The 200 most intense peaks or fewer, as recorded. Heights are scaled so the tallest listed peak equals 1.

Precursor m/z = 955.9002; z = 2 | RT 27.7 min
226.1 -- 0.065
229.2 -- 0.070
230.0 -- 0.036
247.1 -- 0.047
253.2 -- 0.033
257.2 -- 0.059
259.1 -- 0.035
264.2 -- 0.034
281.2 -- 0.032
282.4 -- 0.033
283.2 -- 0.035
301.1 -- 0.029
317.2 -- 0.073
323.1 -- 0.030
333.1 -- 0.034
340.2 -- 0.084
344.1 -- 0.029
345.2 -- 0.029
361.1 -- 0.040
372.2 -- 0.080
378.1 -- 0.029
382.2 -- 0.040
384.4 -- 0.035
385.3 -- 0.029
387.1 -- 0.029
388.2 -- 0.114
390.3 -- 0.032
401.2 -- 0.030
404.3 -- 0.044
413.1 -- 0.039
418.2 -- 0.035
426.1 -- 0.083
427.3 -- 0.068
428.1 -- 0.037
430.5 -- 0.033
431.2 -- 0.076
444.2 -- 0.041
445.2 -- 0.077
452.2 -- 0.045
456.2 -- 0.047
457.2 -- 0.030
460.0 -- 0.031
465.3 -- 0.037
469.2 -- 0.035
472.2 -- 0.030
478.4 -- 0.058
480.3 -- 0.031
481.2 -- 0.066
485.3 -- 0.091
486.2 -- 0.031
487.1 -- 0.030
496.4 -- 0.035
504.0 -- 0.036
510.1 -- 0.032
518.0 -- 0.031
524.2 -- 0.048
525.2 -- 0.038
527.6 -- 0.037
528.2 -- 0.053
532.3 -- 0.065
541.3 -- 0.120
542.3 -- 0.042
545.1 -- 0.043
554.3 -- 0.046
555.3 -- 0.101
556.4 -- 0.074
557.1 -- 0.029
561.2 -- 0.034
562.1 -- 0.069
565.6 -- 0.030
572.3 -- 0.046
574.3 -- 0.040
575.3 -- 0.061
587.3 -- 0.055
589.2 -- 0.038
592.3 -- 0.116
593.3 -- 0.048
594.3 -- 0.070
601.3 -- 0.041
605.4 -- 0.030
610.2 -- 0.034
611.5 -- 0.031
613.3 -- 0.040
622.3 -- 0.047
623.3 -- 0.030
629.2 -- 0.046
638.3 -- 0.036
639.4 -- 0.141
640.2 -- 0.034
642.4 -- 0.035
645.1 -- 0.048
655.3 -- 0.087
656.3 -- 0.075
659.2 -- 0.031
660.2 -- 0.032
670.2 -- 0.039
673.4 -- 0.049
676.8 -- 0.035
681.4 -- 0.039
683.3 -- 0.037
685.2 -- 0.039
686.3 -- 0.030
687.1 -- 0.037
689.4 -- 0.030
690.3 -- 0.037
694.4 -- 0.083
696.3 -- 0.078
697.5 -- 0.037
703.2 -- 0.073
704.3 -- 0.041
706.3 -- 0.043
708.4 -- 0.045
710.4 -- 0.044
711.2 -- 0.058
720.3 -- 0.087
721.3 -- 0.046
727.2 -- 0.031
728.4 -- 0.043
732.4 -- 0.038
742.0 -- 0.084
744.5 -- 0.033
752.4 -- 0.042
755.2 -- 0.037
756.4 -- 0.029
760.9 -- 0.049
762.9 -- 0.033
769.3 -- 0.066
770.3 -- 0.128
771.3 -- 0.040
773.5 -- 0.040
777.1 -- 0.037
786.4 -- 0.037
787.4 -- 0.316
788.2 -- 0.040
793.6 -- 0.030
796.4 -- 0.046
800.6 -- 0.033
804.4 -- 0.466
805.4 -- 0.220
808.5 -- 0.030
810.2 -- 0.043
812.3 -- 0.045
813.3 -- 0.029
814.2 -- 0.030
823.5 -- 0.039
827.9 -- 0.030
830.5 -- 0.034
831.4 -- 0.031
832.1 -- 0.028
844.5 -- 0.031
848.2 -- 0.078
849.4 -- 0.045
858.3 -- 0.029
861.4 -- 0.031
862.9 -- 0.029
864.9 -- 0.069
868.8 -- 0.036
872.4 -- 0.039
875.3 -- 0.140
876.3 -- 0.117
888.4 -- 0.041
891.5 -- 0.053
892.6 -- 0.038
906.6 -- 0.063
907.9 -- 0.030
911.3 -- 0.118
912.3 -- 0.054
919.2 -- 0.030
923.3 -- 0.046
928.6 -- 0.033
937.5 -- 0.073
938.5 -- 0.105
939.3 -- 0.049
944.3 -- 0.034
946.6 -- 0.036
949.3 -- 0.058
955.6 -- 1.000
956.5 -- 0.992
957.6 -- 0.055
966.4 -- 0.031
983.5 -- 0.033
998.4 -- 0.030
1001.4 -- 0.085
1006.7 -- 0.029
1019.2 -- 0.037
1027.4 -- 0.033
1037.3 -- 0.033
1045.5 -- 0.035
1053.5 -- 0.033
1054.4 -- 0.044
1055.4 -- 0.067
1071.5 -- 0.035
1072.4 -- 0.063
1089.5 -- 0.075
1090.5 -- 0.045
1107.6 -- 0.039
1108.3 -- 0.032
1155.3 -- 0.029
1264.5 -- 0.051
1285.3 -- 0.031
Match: DSNAGFQQTSAPQSNNNM, probability 99%
Mods: none | Monoisotopic mass: 1909.7861 Da | Error: -0.1 ppm | Cleavages seen: 9 of 17 | Cleavage: one end was not made by the enzyme
Annotated peaks: y2-NH3 at 247.1 | y2 at 264.2 | b3 at 317.2 | b4 at 388.2 | b5 at 445.2 | y5-H2O at 561.2 | b6-H2O at 574.3 | b6-NH3 at 575.3 | b6 at 592.3 | b6 isotope at 593.3 | y6-NH3 at 690.3 | b7 at 720.3 | b7 isotope at 721.3 | y7-H2O at 786.4 | y7-NH3 at 787.4 | y7-NH3 isotope at 788.2 | y7 at 804.4 | y7 isotope at 805.4 | b8-H2O at 830.5 | y8 at 875.3 | b9 at 949.3 | y10-H2O at 1045.5 | b11-H2O at 1089.5 | b11 at 1107.6

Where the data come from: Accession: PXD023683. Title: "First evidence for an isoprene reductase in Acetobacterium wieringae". Experimental condition: organism: enrichment culture (Acetobacterium wieringae and Comamonas sp.); material: cells; medium: H2/bicarbonate minimal medium; treatment: isoprene; time: 10 days. Proteins were proteolysed with trypsin. Mass spectrometer Orbitrap Fusion Lumos, fragmentation HCD. Low-resolution MS/MS; allow 0.5 m/z on fragment masses.